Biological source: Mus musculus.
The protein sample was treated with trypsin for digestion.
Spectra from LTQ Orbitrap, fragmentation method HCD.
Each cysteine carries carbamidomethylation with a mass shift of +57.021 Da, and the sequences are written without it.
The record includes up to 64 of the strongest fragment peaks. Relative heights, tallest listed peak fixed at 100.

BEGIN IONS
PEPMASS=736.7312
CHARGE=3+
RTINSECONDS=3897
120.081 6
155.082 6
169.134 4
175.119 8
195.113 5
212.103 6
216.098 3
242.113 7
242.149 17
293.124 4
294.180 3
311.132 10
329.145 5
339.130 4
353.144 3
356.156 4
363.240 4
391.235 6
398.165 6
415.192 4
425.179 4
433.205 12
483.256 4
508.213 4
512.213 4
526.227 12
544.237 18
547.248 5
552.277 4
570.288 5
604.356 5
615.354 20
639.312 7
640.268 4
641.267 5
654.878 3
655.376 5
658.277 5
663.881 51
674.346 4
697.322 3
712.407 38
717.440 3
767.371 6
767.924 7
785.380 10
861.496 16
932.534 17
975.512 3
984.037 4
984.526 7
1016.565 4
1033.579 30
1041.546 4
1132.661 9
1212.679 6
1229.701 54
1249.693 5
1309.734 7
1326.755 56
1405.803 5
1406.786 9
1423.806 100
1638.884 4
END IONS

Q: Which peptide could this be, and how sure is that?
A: (me2)-VNPGSSSQPPPVTAGSLSWK(me2)R
How sure: 0.90
Lower-ranked matches: none

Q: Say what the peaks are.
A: 175.119 is y1; 604.356 is y4; 717.440 is y5; 861.496 is y7; 932.534 is y8; 1033.579 is y9; 1229.701 is y11; 615.354 is y11 2+; 1326.755 is y12; 663.881 is y12 2+; 1423.806 is y13; 712.407 is y13 2+; 1638.884 is y15; 242.149 is b2; 483.256 is b5; 570.288 is b6; 785.380 is b8; 1212.679 is y11-NH3; 1309.734 is y12-NH3; 654.878 is y12-H2O 2+; 1405.803 is y13-H2O; 1406.786 is y13-NH3; 767.924 is y14-NH3 2+; 975.512 is y19-NH3 2+; 552.277 is b6-H2O; 639.312 is b7-H2O; 767.371 is b8-H2O; 155.082 is int. PG; 195.113 is int. PP; 212.103 is int. NP; 216.098 is int. SQ; 242.113 is int. PGS; 294.180 is int. PPV; 329.145 is int. PGSS; 356.156 is int. NPGS; 391.235 is int. PPPV; 544.237 is int. PGSSSQ; 655.376 is y12-H2O 2+ isotope

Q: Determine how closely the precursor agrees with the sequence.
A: m/z (calc) = 736.7306; error = +0.9 ppm.